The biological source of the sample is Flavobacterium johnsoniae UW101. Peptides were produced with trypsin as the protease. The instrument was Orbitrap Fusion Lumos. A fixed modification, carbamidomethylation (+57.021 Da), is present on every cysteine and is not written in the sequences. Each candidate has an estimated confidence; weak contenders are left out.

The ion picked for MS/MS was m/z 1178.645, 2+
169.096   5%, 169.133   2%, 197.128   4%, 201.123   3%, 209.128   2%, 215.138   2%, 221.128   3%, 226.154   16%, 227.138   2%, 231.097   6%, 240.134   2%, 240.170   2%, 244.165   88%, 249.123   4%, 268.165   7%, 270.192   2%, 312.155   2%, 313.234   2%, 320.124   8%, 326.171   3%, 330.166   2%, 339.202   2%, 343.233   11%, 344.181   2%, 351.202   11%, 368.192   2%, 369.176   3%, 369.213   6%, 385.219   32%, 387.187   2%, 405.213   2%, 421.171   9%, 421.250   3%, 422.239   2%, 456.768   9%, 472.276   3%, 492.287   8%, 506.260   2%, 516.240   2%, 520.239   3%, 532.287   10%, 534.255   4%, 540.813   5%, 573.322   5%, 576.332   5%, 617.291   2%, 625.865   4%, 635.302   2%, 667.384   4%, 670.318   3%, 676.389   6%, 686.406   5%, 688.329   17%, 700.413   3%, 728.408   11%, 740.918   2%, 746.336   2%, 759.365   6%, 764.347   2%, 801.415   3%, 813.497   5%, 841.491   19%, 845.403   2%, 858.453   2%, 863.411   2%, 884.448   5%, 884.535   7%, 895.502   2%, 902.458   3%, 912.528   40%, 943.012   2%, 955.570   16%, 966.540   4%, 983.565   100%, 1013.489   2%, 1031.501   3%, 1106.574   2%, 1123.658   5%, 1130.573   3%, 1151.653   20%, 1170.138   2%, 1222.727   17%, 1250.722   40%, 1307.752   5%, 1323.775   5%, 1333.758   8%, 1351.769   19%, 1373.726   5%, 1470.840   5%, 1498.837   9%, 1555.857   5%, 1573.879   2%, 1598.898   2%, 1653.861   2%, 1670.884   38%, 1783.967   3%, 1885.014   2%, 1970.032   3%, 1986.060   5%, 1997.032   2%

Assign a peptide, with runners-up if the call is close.
RLDFPVLAAPAVTFGDITEVPK 99%

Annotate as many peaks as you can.
169.096 int(AP)
169.133 int(PV-CO)
197.128 int(PV)
201.123 int(VT)
215.138 int(IT)
221.128 int(TF-CO)
226.154 y2-H2O
227.138 y2-NH3
231.097 int(TE)
240.134 int(AAP)
244.165 y2
249.123 int(TF)
268.165 int(PAV)
270.192 b2
312.155 int(DIT-H2O)
320.124 int(FGD)
326.171 int(EVP)
330.166 int(DIT)
339.202 int(APAV)
343.233 y3
344.181 int(ITE)
368.192 b3-NH3
369.213 int(PAVT)
385.219 b3
387.187 int(GDIT)
405.213 int(VTFG)
421.171 int(TFGD)
472.276 y4
532.287 b4
573.322 y5
576.332 b11(2+)
625.865 b12(2+)
667.384 b13-H2O(2+)
676.389 b13(2+)
686.406 y6
700.413 a6
728.408 b6
740.918 b14-H2O(2+)
813.497 a7
841.491 b7
858.453 y8
884.535 a8
895.502 b8-NH3
912.528 b8
943.012 b18(2+)
955.570 a9
966.540 b9-NH3
983.565 b9
1106.574 y10
1123.658 a11
1151.653 b11
1170.138 prec-NH3(2+)
1222.727 a12
1250.722 b12
1323.775 a13
1333.758 b13-H2O
1351.769 b13
1373.726 y13
1470.840 a14
1498.837 b14
1555.857 b15
1653.861 b16-NH3
1670.884 b16
1783.967 b17
1885.014 b18
1997.032 b19-NH3